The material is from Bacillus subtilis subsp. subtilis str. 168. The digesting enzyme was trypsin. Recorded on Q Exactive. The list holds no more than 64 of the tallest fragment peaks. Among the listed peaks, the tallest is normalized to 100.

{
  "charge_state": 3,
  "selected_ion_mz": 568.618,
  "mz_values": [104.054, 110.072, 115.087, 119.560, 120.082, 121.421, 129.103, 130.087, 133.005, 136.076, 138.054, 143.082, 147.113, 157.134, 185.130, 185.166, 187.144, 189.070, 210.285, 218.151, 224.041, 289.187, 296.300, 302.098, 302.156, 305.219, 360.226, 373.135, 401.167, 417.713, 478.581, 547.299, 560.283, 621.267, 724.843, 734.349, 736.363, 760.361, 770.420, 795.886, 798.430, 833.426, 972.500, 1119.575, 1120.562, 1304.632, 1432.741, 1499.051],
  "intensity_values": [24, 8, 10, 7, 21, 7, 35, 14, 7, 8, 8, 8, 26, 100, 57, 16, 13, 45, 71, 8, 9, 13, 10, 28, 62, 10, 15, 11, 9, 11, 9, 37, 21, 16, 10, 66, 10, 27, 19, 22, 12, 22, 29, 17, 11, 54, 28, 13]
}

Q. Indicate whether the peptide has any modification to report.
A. No modification to report.

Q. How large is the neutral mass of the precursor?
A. First m/z − 1.00728, then × 3: 1702.832 Da.

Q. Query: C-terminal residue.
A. It is lysine (K).

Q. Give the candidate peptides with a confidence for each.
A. IAADDVFSSHMAVAAAK (prob. 0.99)

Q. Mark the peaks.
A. 147.113 = y1 +K, 218.151 = y2 +A, 289.187 = y3 +A, 360.226 = y4 +A, 798.430 = y8, 972.500 = y10 +SS, 1119.575 = y11 +F, 560.283 = y11^2+, 724.843 = y14^2+ +DDV, 760.361 = y15^2+ +A, 795.886 = y16^2+ +A, 185.130 = b2 +IA, 129.103 = y1-18, 130.087 = y1-17, 157.134 = a2, 302.098 = internal ADD, 302.156 = internal MAV, 373.135 = internal AADD, 401.167 = internal ADDV, 104.054 = imm. M, 110.072 = imm. H, 120.082 = imm. F

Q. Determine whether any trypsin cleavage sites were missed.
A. Zero missed sites.

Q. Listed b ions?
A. b2.